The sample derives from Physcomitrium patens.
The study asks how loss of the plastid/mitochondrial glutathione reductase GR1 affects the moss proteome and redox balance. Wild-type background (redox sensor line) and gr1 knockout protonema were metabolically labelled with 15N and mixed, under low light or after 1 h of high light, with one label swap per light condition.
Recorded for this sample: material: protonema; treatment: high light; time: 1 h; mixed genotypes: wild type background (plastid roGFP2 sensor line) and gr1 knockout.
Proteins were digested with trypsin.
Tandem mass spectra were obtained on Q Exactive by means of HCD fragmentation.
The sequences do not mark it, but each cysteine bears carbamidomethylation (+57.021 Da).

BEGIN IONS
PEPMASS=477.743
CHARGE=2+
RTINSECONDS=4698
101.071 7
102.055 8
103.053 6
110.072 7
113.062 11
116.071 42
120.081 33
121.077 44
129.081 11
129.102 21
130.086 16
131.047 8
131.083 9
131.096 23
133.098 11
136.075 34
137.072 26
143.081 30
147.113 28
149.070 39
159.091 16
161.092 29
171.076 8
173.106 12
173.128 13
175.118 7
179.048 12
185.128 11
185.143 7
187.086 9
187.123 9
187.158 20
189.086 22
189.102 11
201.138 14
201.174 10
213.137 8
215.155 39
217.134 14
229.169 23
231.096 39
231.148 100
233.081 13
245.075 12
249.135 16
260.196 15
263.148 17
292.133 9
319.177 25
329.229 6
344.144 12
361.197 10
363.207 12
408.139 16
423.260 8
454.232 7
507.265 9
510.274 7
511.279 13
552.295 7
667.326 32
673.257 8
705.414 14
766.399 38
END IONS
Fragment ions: 147.11 = y1 +K; 260.20 = y2 +I; 423.26 = y3 +Y; 552.30 = y4 +E; 667.33 = y5 +D; 766.40 = y6 +V; 189.09 = b2 +ST; 129.10 = y1-H2O; 130.09 = y1-NH3; 171.08 = b2-H2O; 161.09 = a2; 344.14 = internal VDE; 408.14 = internal DEY; 102.06 = immonium E; 136.08 = immonium Y
Proposed peptides:
1. STVDEYIK: 99%
Elemental formula: C42H67N9O16
Calculated mass: 953.4706 Da
Backbone bonds with an ion: 6 of 7
Source protein: methionine--tRNA ligase (LOC112290506, A9SRC9)
Protein positions: 458-465
Taxon: Physcomitrium patens
Measured neutral mass: 953.471 Da
Order not shown by the fragments: S1-T2